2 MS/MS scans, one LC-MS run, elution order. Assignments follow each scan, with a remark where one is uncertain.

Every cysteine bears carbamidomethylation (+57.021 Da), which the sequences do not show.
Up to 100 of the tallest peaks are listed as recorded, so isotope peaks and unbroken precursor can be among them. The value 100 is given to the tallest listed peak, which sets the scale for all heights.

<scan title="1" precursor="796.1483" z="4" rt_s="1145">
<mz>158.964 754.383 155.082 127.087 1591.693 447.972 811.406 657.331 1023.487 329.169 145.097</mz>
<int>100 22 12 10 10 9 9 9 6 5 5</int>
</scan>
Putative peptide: unidentified

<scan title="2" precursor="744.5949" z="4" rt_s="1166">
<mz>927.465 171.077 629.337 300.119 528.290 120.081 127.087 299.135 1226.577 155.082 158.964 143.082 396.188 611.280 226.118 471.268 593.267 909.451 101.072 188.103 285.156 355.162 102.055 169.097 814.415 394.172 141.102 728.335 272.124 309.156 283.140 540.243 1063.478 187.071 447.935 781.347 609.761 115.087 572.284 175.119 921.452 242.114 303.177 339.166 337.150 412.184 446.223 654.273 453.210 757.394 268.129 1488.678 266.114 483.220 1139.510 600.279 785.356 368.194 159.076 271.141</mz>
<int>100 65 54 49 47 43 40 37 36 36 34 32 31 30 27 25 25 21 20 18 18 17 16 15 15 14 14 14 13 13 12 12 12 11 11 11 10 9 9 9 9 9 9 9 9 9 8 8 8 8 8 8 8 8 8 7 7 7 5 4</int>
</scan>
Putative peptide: GPP(+15.99)GASGAP(+15.99)GPQGFQGPAGEP(+15.99)GEP(+15.99)GQTGPAGAR
Posterior probability: 65%
Identified fragments: [(101.07, "imm. Q"), (102.06, "imm. E"), (120.08, "imm. F"), (127.09, "a_2"), (141.10, "int(PA-CO)"), (143.08, "int(P(+15.99)G-CO)"), (155.08, "b_2"), (159.08, "int(AS)"), (169.10, "int(PA)"), (171.08, "int(P(+15.99)G)"), (175.12, "y_1"), (187.07, "int(GE)"), (226.12, "int(PQ)"), (242.11, "int(P(+15.99)GA)"), (268.13, "b_3"), (283.14, "int(GPQ)"), (299.14, "int(P(+15.99)GQ)"), (300.12, "int(GEP(+15.99))"), (303.18, "y_3"), (339.17, "int(PP(+15.99)GA)"), (355.16, "int(PAGE)"), (368.19, "a_5"), (396.19, "b_5"), (453.21, "int(P(+15.99)GPQG)"), (471.27, "y_5"), (483.22, "b_6"), (528.29, "y_6"), (540.24, "b_7"), (593.27, "b_8-H2O"), (600.28, "int(P(+15.99)GPQGF)"), (611.28, "b_8"), (629.34, "y_7"), (757.39, "y_8"), (781.35, "b_10"), (814.42, "y_9"), (909.45, "y_10-H2O"), (927.47, "y_10"), (1063.48, "b_13"), (1226.58, "y_13")]

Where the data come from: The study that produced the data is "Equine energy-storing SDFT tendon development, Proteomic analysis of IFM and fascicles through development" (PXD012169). The specimen is from Equus caballus. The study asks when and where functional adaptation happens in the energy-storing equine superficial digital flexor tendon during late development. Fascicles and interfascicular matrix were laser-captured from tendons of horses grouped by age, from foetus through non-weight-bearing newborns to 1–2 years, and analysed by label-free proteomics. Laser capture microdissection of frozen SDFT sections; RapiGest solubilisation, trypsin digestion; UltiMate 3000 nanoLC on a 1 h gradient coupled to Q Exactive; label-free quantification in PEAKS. Conditions of this sample: material: superficial digital flexor tendon interfascicular matrix; time: 0 days (not weight-bearing). Proteolysis was carried out with trypsin. Spectra were acquired on Q Exactive.